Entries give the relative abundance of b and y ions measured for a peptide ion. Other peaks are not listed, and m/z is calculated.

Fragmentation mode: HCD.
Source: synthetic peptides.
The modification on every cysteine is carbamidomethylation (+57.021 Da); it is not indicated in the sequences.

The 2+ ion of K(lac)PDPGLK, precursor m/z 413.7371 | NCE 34
147.113 784 y1
260.197 98 y2
298.176 48 b2
317.218 93 y3
414.271 1000 y4

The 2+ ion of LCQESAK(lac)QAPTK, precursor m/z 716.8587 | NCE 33
147.113 300 y1
248.160 141 y2
345.213 1000 y3
416.250 593 y4
544.309 259 y5
744.425 354 y6
815.462 290 y7
902.494 772 y8
1031.537 833 y9
1159.595 627 y10

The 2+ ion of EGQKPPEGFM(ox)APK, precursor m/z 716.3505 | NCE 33
147.113 91 y1
187.071 22 b2
244.166 184 y2
315.130 161 b3
315.203 35 y3
446.715 40 y8²⁺
462.238 28 y4
495.242 103 y9²⁺
540.278 34 b5
559.289 65 y10²⁺
651.829 31 y12²⁺
666.328 53 y6
892.423 145 y8
970.463 32 b9
989.476 1000 y9

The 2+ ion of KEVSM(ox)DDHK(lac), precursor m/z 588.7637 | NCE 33
110.071 95 imm H
258.145 195 b2
357.213 469 b3
820.314 1000 y6

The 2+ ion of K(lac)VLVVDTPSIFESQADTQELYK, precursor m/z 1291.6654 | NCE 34
147.113 70 y1
300.192 947 b2
310.176 92 y2
413.276 1000 b3
423.260 44 y3
512.344 288 b4
552.303 64 y4
611.413 59 b5
680.361 84 y5
781.409 182 y6
896.436 105 y7
967.473 122 y8
1095.532 34 y9
1182.564 181 y10
1311.606 60 y11
1458.675 134 y12
1658.791 29 y14
1755.844 197 y15
1856.891 62 y16
1971.918 58 y17

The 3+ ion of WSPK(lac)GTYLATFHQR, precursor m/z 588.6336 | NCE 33
175.119 170 y1
220.622 139 y3²⁺
274.119 180 b2
286.147 34 b4²⁺
294.156 97 y4²⁺
303.178 223 y2
344.680 133 y5²⁺
380.198 135 y6²⁺
436.741 61 y7²⁺
440.236 437 y3
518.272 28 y8²⁺
568.796 29 y9²⁺
571.287 18 b4
587.305 442 y4
589.298 143 b10²⁺
597.307 168 y10²⁺
628.309 11 b5
688.353 742 y5
697.365 186 y11²⁺
729.357 36 b6
745.891 663 y12²⁺
759.390 1000 y6
789.407 50 y13²⁺
795.391 12 b13²⁺
872.474 371 y7
892.420 48 b7
1005.504 13 b8
1035.537 251 y8
1136.585 147 y9
1177.589 31 b10
1193.606 763 y10
1393.722 112 y11

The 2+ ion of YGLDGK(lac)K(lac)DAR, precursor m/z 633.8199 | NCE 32
175.119 1000 y1
221.092 245 b2
246.156 251 y2
334.176 65 b3
361.183 114 y3
381.211 58 y5²⁺
409.722 17 y6²⁺
449.203 32 b4
467.235 24 y7²⁺
511.245 258 b8²⁺
561.299 151 y4
706.341 48 b6
761.415 56 y5
818.437 266 y6
906.457 164 b7
933.464 328 y7
1021.484 78 b8
1046.548 34 y8
1103.569 89 y9

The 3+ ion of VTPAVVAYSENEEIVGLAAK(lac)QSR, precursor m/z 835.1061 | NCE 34
175.119 139 y1
201.123 120 b2
262.151 100 y2
298.176 37 b3
331.185 19 y5²⁺
366.704 26 y6²⁺
369.213 105 b4
390.210 139 y3
468.282 166 b5
567.350 114 b6
590.326 222 y4
638.387 68 b7
661.363 499 y5
732.400 578 y6
801.451 67 b8
845.484 188 y7
888.483 22 b9
902.505 1000 y8
1001.574 480 y9
1114.658 127 y10
1243.700 49 y11
1260.611 21 b12
1372.743 17 y12
1389.653 66 b13